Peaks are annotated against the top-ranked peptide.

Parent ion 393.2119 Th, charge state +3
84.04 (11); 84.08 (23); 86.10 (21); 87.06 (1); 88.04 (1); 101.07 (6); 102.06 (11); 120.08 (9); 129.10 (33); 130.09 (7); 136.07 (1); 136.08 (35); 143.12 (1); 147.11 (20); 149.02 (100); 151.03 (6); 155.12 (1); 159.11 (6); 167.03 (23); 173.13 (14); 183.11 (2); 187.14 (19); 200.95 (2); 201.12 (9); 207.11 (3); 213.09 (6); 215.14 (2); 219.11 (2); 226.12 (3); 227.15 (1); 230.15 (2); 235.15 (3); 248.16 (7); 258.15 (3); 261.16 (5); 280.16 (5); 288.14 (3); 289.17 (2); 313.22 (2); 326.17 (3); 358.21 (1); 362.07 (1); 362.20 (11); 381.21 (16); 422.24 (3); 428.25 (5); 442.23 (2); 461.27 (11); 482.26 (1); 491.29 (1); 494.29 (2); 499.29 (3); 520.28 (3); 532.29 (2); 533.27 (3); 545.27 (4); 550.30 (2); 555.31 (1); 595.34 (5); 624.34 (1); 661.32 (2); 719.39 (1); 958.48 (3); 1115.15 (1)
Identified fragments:
147.11 y1 +K
422.24 y3 +FQ
550.30 y4 +Q
313.22 b3 +KAI
428.25 b4 +D
499.29 b5 +A
129.10 y1-H2O
130.09 y1-NH3
258.15 y2-NH3
532.29 y4-H2O
533.27 y4-NH3
183.11 b2-NH3
482.26 b5-NH3
84.04 immonium E-H2O
84.08 immonium K-NH3
86.10 immonium L/I
88.04 immonium D
101.07 immonium Q
102.06 immonium E
120.08 immonium F
Sequences that fit: {"KAIDAEQFQK": "confident"}
Calculated mass: 1176.6139 Da | Measured neutral mass: 1176.614 Da | Stretches of unproven order: K1-I3, F8-Q9

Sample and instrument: Taxon: Flavobacterium johnsoniae. Conditions of this sample: strain: CJ1827 (streptomycin-resistant derivative of ATCC 17061); material: cell lysate; medium: Casitone Yeast Extract (CYE); extract: anti-GFP co-immunoprecipitation after DSSO cross-linking. The proteins were cleaved with trypsin. Which instrument? Q Exactive Plus. Fragment m/z values are singly charged equivalents where a charge could be assigned, and as recorded otherwise.